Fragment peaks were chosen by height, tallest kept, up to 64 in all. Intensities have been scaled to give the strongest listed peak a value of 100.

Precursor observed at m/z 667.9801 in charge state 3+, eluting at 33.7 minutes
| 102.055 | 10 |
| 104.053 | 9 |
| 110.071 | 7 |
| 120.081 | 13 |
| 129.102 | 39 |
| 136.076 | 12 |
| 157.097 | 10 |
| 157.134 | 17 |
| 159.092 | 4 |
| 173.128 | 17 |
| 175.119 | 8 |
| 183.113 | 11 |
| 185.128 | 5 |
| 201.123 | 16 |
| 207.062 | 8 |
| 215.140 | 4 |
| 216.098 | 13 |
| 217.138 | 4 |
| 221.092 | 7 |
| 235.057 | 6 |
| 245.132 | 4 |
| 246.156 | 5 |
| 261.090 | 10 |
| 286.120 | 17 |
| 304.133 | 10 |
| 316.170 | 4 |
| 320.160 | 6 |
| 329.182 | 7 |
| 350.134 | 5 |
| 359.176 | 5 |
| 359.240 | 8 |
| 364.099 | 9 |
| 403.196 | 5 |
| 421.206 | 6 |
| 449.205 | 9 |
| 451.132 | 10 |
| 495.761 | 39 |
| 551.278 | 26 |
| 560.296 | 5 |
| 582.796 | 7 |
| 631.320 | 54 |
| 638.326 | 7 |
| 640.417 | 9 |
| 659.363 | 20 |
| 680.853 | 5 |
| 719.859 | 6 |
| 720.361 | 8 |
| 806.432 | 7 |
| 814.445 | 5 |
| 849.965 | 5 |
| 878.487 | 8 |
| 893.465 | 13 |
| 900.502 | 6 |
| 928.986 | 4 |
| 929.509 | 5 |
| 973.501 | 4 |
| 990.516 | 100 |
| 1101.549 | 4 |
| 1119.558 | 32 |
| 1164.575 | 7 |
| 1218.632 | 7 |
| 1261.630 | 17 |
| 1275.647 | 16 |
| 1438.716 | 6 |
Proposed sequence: LSCMEYGVEPSFYHLAR
Chance of being right: 99%
Elemental formula: C90H132N22O26S2; Precursor mass error: +3.0 ppm; Share of listed intensity explained: 75%; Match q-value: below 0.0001; Measured neutral mass: 2000.918 Da
Annotation: Imm-E 102.055, Imm-M 104.053, Imm-H 110.071, Imm-F 120.081, int GV-CO 129.102, Imm-Y 136.076, int GV 157.097, int LA-CO 157.134, a2 173.128, y1 175.119, b2-H2O 183.113, int LA 185.128, b2 201.123, int CM-CO 207.062, int YG 221.092, int CM 235.057, y2 246.156, int ME 261.090, b3-H2O 286.120, b3 304.133, int YGV 320.160, int EYG 350.134, y3 359.240, int CME 364.099, int EYGV 449.205, int SCME 451.132, y8 2+ 495.761, y9-H2O 2+ 551.278, y11 2+ 638.326, y5 659.363, y12 2+ 719.859, y12 2+ isotope 720.361, y6 806.432, y7 893.465, y8 990.516, y9-H2O 1101.549, y9 1119.558, y10 1218.632, y11 1275.647, y12 1438.716

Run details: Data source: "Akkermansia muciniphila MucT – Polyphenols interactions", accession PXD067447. Organism(s): Akkermansia muciniphila ATCC BAA-835. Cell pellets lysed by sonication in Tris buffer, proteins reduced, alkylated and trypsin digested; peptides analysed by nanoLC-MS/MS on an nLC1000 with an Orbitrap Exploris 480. Experimental condition: strain: MucT (ATCC BAA-835); material: cells; medium: basal medium; treatment: vehicle control; time: 21 h. Proteolytic enzyme: trypsin. Spectra were recorded on Orbitrap Exploris 480 using HCD fragmentation.